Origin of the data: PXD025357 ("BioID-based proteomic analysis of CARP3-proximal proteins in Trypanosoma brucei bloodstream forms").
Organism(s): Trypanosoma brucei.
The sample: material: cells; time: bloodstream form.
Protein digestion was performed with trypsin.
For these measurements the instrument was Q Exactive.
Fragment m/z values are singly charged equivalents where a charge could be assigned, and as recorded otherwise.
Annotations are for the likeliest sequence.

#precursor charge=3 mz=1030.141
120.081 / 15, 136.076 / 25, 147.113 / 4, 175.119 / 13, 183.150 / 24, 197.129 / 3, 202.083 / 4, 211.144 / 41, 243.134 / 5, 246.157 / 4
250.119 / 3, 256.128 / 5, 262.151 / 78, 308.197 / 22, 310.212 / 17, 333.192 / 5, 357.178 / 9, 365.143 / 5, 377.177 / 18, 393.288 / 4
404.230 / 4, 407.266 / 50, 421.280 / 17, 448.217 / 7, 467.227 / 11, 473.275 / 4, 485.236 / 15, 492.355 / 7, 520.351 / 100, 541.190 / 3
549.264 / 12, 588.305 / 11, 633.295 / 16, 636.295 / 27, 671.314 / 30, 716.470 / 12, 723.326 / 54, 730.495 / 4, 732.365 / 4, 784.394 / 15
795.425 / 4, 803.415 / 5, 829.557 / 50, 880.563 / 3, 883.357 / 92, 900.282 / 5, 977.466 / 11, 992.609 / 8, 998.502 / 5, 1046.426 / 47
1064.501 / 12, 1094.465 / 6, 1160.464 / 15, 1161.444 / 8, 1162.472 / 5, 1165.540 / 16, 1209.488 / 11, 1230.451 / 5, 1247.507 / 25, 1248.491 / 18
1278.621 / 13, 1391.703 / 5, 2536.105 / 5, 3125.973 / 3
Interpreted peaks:
imm. F: 120.081
imm. Y: 136.076
y1: 175.119
a2: 183.150
int(VP): 197.129
int(SN): 202.083
b2: 211.144
y2: 262.151
b3: 308.197
int(PIV): 310.212
int(SNY): 365.143
y3: 377.177
a4: 393.288
int(PPIV): 407.266
b4: 421.280
y4: 448.217
int(PLVY): 473.275
a5: 492.355
b5: 520.351
int(YDFD): 541.190
y5: 549.264
int(PLVYD): 588.305
y6: 636.295
y7: 723.326
b7: 730.495
b8: 829.557
y8: 883.357
b9: 992.609
y9: 1046.426
y10: 1160.464
y11: 1247.507
Potential peptides: {"LPPIVPLVYDFDEDDLSNYC(cam)SSTADSR": "99%"}
Modified residues: carbamidomethylation on C20; Formula: C135H202N32O49S; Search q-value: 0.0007; From protein: Paraflagellar rod component (Tb11.01.3000, Q383F7); Taxon: Trypanosoma brucei; Observed mass: 3087.401 Da; Residues whose order the peaks leave open: L1-P2, P6-L7, D10-L16